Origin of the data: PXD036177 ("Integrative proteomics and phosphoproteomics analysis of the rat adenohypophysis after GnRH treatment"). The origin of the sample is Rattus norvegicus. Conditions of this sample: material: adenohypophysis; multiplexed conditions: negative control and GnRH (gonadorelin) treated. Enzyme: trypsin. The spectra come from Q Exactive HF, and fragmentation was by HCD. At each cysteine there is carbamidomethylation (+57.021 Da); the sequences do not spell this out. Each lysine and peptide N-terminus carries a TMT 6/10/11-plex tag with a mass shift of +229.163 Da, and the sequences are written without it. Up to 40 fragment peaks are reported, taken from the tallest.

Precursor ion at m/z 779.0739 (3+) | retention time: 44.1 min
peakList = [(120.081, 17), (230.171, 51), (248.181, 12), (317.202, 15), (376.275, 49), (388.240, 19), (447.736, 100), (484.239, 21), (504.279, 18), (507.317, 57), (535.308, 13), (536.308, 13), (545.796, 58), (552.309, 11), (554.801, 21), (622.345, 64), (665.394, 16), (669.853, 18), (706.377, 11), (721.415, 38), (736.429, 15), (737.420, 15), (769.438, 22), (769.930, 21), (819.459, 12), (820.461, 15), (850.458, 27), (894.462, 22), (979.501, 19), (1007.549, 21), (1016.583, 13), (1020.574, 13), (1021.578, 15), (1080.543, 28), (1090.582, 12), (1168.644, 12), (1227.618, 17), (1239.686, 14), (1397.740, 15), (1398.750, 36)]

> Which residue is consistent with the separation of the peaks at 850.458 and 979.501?
The gap equals 129.043 and corresponds to glutamate (E), which has a residue mass of 129.043.

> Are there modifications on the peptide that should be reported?
No, there is none to report.

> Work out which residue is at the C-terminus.
Lysine [K].

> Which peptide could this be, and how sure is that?
GHGALNDLTFTEEVDMK
How sure: confident

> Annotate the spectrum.
120.081	F immonium
230.171	intact tag
376.275	y(1)
447.736	b(7) 2+
504.279	b(8) 2+
507.317	y(2)
545.796	b(9)-H2O 2+
552.309	b(4)
554.801	b(9) 2+
622.345	y(3)
665.394	b(5)
669.853	b(11)-H2O 2+
721.415	y(4)
850.458	y(5)
894.462	b(7)
979.501	y(6)
1007.549	b(8)
1080.543	y(7)
1090.582	b(9)-H2O
1227.618	y(8)

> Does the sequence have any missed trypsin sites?
Missed sites: 0.